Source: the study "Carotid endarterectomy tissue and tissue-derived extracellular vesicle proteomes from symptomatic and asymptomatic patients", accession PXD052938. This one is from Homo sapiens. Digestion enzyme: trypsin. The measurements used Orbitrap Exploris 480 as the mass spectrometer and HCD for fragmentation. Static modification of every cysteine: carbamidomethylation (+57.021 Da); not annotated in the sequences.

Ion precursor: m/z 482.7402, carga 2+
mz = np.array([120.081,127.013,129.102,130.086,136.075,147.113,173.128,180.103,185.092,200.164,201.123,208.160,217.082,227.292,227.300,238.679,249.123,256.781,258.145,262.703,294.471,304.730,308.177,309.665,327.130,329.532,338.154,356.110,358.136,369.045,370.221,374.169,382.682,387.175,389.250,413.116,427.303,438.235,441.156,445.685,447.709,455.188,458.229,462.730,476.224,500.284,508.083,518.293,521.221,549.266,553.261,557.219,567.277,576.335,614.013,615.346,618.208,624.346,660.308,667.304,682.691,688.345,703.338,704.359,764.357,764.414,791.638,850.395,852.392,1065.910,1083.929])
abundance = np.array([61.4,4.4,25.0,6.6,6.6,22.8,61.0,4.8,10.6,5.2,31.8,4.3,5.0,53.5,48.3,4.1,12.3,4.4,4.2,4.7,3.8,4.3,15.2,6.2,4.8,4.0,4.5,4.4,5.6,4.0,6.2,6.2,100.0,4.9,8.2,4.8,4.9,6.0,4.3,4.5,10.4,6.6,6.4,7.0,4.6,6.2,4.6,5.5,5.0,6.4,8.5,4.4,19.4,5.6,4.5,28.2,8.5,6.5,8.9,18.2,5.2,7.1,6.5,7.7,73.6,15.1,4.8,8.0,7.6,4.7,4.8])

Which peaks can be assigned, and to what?
129.102 is y1-H2O | 130.086 is y1-NH3 | 136.075 is imm. Y | 147.113 is y1 | 173.128 is a2 | 201.123 is b2 | 327.130 is internal PND | 358.136 is internal NDQ | 374.169 is y6-NH3 2+ | 382.682 is y6 2+ | 438.235 is y3 | 455.188 is internal PNDQ | 553.261 is y4 | 667.304 is y5 | 764.357 is y6

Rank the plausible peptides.
LSPNDQYK (confidence 99%)

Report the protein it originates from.
NADH dehydrogenase [ubiquinone] 1 alpha subcomplex subunit 4-like 2 (NDUFA4L2, Q9NRX3), residues 62 to 69.